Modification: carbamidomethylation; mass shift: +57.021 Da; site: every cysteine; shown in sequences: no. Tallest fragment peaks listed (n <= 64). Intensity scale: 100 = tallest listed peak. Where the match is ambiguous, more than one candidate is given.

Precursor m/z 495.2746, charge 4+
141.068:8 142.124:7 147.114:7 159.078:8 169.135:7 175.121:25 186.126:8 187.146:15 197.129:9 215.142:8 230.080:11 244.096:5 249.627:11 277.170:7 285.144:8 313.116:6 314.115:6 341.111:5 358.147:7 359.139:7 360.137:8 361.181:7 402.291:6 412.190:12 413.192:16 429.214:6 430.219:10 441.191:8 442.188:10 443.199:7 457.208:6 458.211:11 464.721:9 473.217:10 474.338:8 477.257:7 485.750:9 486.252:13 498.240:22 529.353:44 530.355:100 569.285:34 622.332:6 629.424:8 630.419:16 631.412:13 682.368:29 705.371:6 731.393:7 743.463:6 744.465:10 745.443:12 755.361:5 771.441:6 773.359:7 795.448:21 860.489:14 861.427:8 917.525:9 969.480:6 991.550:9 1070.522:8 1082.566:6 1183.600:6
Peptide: ITGFQTHTTPVLLAHGER
Estimated probability: 99%
Close rivals: none close
Modifications: none
Molecular formula: C88H140N26O26
Theoretical neutral mass: 1977.0432 Da
Precursor error: +13.2 ppm
Explained intensity: 29%
Backbone bonds with an ion: 9 of 17
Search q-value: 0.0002
Measured neutral mass: 1977.069 Da
Order not shown by the fragments: G3-T9, P10-V11, G16-E17
What each peak is: y1 = 175.121, a2 = 187.146, b2-H2O = 197.129, b2 = 215.142, y4 2+ = 249.627, y5 2+ = 285.144, y3 = 361.181, y4 = 498.240, y5 = 569.285, y17 3+ = 622.332, y6 = 682.368, y7 = 795.448, b9-H2O = 969.480, y9 = 991.550, b11 = 1183.600

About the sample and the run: Species of origin: Homo sapiens. Experimental condition: strain: HK-2; material: cells; treatment: sodium oxalate. The digest was prepared with trypsin. Instrument used: Q Exactive. Fragmentation used: HCD.